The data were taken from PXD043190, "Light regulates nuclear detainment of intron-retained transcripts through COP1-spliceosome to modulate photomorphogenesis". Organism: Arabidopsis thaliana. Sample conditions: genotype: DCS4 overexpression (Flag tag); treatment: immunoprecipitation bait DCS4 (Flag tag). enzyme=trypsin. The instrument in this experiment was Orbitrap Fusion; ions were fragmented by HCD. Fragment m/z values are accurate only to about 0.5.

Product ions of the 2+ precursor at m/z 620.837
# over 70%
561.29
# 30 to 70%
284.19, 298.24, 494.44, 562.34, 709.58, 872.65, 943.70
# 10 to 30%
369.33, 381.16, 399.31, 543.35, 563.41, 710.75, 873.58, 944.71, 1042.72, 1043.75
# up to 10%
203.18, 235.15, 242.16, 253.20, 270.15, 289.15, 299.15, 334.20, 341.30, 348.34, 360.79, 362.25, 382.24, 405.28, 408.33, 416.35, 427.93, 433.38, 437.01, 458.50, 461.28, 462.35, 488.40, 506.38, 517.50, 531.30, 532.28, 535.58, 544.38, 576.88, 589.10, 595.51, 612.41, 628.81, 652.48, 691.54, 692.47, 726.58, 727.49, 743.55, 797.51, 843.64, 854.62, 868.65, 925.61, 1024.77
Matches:
- VVVAYGGTPIHQ (almost certain, 99%)
Intensity explained: 49%
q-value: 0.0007
Precursor neutral mass: 1239.659 Da
Peaks accounted for:
- 270.15: a3
- 284.19: y2
- 298.24: b3
- 369.33: b4
- 494.44: y4
- 595.51: y5
- 652.48: y6
- 691.54: y7-18
- 709.58: y7
- 710.75: y7 iso1
- 854.62: y8-18
- 872.65: y8
- 873.58: y8 iso1
- 925.61: y9-18
- 943.70: y9
- 944.71: y9 iso1
- 1024.77: y10-18
- 1042.72: y10
- 1043.75: y10 iso1